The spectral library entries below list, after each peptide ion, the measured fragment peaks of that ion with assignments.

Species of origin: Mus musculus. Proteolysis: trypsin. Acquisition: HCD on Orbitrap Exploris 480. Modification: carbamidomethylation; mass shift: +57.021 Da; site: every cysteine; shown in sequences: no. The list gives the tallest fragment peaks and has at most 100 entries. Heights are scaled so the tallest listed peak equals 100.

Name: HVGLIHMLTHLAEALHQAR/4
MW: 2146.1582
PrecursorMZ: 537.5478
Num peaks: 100
110.071 100 H immonium
116.016 4
120.081 19
129.102 9
130.065 4
132.078 4
133.043 7
136.076 7
147.113 7
157.133 5
159.092 17
173.130 5
175.119 11 y1
183.149 6
199.181 14 internal LI-CO
209.140 28 a2
217.136 4
226.120 4
227.176 5 internal LI
233.165 7
237.135 22 b2
239.114 5 internal TH
246.156 4 y2
251.151 4 internal IH
256.141 14 y4^2+
274.154 7
306.160 10
312.683 5 y5^2+
322.189 5 internal HLA
329.196 31 b6^2+
334.153 8
348.203 7 y6^2+
371.212 5
374.217 13 y3
380.544 4 b10^3+
394.716 13 b7^2+
407.241 8 b4
419.540 4
441.915 6 b12^3+
448.242 6 y8^2+
450.247 5 internal ALHQ
451.256 7 b8^2+
452.248 4
484.934 10 b13^3+
492.330 4 a5
492.776 5 b9-H2O^2+
497.601 4 y13^3+
501.784 4 b9^2+
504.784 9 y9^2+
508.613 6 b14^3+
509.284 5
511.275 29 y4
520.326 22 b5
529.296 6
530.273 5
533.045 5 prec-H2O^4+
533.293 8 prec-NH3^4+
533.544 5 prec-NH3^4+ iso1
543.289 11 y14^3+
547.300 58
556.318 5
570.310 12 b10^2+
573.312 12 y10^2+
617.299 5
623.838 13 y11^2+
624.351 20
626.851 4 b11^2+
628.808 6
632.341 13
637.685 21 y17^3+
657.386 9 b6
658.336 6
662.364 4 b12^2+
670.707 8 y18^3+
675.350 8
680.381 15 y12^2+
691.315 4
692.300 6
693.860 12
695.395 13 y6
696.407 5
708.305 6
712.360 4
726.889 8 b13^2+
727.391 9 b13^2+ iso1
745.901 13 y13^2+
746.397 14 y13^2+ iso1
750.397 6
755.366 5
762.413 10 b14^2+
772.357 5
783.344 4
789.400 15
814.430 9 y14^2+
824.439 18 y7
847.494 4
864.481 5
895.475 28 y8
1002.559 5 b9
1008.556 12 y9
Estimated probability: 0.99

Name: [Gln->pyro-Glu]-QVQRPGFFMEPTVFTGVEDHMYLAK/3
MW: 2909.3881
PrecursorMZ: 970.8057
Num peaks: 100
110.071 5 H immonium
120.081 43 F immonium
129.102 16 y1-H2O
130.086 9 y1-NH3
136.076 29 Y immonium
147.113 20 y1
171.113 8 internal PT-CO
181.097 21 internal PT-H2O
199.108 13 internal PT
199.145 8
218.150 15 y2
270.183 7
280.167 10 internal PTV-H2O
298.176 6 internal PTV
331.235 8 y3
378.165 5
399.153 7
408.161 5 internal FME
456.760 8
472.243 9 b8^2+
494.298 10 y4
495.265 18 b4
503.213 8
581.786 11 y10^2+
602.789 6
625.334 7 y5
632.303 20 y11^2+
682.416 6
701.837 5
705.837 13 y12^2+
706.343 13 y12^2+ iso1
728.306 11
741.865 13 b13-H2O^2+
755.873 7
762.399 15 y6
779.367 5
796.407 27 b7
850.952 9
854.434 12 y15^2+
854.919 17
866.104 8
877.427 12 y7
912.518 8
934.993 20
943.479 32 b8
945.449 7
958.357 5
964.795 6 prec-H2O^3+
972.500 39
992.506 5
1006.468 27 y8
1016.454 6
1025.601 13
1026.587 8
1035.580 12
1043.030 7
1046.480 6
1069.024 7
1074.520 31 b9
1105.535 9 y9
1118.539 6
1143.536 7 b20^2+
1162.562 46 y10
1164.603 33
1175.581 12
1188.653 7
1191.592 6
1203.563 100 b10
1209.558 8
1211.604 6
1212.089 5
1263.600 40 y11
1277.703 25
1278.687 8
1287.738 14
1288.723 7
1290.137 6
1290.614 6
1291.093 12
1291.579 12
1298.674 16
1299.144 18
1347.624 10
1383.162 8
1383.656 27 b12-H2O
1392.673 6 y12-H2O
1393.662 7 y12-NH3
1401.668 23 b12
1402.662 24 b12 iso1
1404.657 5
1410.679 44 y12
1440.750 20
1472.723 8
1500.732 26 b13
1502.721 12
1509.734 7 y13
1510.739 9 y13 iso1
1511.793 10
1707.851 9 y15
1868.981 6
Estimated probability: 0.99